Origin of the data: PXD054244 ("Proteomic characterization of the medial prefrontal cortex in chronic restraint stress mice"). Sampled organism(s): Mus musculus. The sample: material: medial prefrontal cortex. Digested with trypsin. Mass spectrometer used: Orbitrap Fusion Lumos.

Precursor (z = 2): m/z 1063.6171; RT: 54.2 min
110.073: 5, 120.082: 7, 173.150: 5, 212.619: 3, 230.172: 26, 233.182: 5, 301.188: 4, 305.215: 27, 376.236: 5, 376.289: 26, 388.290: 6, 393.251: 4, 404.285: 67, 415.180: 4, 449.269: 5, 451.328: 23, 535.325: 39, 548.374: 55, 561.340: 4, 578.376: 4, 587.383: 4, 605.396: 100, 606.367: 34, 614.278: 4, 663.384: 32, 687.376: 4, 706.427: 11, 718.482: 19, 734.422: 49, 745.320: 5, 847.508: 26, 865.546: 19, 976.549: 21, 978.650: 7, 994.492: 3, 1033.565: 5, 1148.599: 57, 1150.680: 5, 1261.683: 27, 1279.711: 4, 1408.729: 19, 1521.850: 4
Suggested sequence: [TMTpro]-VMAGALEGDLFIGPK[TMTpro]
Certainty: 0.50
Also possible: [TMTpro]-VMAGALEGDIFIGPK[TMTpro] (0.50)
Precursor neutral mass: 2125.220 Da
Fragment assignments under the best match: 120.082: immonium F; 305.215: tag ion; 376.289: a1; 404.285: b1; 535.325: b2; 548.374: y2; 587.383: y3-H2O; 605.396: y3; 606.367: b3; 663.384: b4; 706.427: a5; 718.482: y4; 734.422: b5; 847.508: b6; 865.546: y5; 976.549: b7; 1033.565: b8; 1148.599: b9; 1150.680: y8; 1261.683: b10